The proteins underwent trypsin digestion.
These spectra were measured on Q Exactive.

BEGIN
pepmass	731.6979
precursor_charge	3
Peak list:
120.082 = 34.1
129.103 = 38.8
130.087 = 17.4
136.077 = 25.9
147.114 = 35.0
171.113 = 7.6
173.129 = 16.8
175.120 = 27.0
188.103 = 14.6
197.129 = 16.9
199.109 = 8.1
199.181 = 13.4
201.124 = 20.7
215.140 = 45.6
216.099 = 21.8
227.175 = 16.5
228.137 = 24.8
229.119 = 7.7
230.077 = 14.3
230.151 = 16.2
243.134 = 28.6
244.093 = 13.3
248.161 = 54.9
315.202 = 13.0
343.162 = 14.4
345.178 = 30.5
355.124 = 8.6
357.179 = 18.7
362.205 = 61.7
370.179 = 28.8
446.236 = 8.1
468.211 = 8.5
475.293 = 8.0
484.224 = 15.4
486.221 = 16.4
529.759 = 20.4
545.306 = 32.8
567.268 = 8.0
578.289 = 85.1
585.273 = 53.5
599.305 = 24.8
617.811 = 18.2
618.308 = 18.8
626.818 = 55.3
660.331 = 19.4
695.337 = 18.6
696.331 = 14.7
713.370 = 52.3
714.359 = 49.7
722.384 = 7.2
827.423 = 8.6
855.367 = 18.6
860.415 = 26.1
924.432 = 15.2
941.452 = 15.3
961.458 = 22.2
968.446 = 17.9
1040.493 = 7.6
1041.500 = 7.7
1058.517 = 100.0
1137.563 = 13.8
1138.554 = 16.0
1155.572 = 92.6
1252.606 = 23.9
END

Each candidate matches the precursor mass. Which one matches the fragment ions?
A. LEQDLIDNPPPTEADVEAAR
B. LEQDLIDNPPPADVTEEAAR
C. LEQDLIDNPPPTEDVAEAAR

Option A: LEQDLIDNPPPTEADVEAAR. The counts of b and y ions that match are 18 for A, 15 for B and 16 for C.

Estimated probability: 99%
Fragment annotation:
171.113 → int(PT-CO)
175.120 → y1
199.109 → int(PT)
199.181 → int(LI-CO)
201.124 → int(DL-CO)
215.140 → a2
216.099 → int(QD-CO)
227.175 → int(LI)
229.119 → int(DL)
230.077 → int(DN)
243.134 → b2
244.093 → int(QD)
343.162 → int(IDN)
357.179 → y7-H2O(2+)
446.236 → y4
468.211 → b4-H2O
486.221 → b4
529.759 → y10(2+)
545.306 → y5
578.289 → y11(2+)
599.305 → b5
617.811 → y12-H2O(2+)
618.308 → y12-NH3(2+)
626.818 → y12(2+)
660.331 → y6
713.370 → y7-H2O
827.423 → b7
860.415 → y8
924.432 → b8-NH3
941.452 → b8
961.458 → y9
1040.493 → y19(2+)
1041.500 → y10-NH3
1058.517 → y10
1137.563 → y11-H2O
1138.554 → y11-NH3
1155.572 → y11
1252.606 → y12